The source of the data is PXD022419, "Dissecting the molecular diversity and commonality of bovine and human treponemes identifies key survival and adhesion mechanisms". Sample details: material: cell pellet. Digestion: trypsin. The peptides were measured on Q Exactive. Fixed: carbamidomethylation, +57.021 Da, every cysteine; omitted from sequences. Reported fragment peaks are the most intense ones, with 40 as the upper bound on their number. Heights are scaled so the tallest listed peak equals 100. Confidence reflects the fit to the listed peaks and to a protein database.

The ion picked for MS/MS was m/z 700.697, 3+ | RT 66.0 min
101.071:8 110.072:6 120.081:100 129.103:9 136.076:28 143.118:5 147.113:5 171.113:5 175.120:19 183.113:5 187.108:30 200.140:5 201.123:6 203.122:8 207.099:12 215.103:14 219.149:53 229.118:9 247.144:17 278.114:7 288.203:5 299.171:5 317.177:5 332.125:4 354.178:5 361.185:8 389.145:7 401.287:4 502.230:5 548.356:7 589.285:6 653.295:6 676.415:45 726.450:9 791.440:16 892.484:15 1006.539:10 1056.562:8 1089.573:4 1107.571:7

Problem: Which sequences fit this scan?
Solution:
- FVEGYGLQVTNTDGAFIIR [firm, 99%]

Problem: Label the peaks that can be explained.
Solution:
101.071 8 Q immonium
110.072 6 n/a
120.081 100 F immonium
129.103 9 n/a
136.076 28 Y immonium
143.118 5 GL-CO internal
147.113 5 n/a
171.113 5 GL internal
175.120 19 y1
183.113 5 VT-H2O internal
187.108 30 n/a
200.140 5 n/a
201.123 6 VT internal
203.122 8 n/a
207.099 12 n/a
215.103 14 n/a
219.149 53 a2
229.118 9 VE internal
247.144 17 b2
278.114 7 GYG internal
288.203 5 y2
299.171 5 GLQ internal
317.177 5 n/a
332.125 4 n/a
354.178 5 n/a
361.185 8 n/a
389.145 7 n/a
401.287 4 y3
502.230 5 n/a
548.356 7 y4
589.285 6 n/a
653.295 6 b6
676.415 45 y6
726.450 9 n/a
791.440 16 y7
892.484 15 y8
1006.539 10 y9
1056.562 8 n/a
1089.573 4 y10-H2O
1107.571 7 y10

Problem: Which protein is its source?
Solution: Uncharacterized protein (HMPREF9195_00473, A0AA87TFP1, Treponema medium), residues 115 to 133.

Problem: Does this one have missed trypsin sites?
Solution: It has none.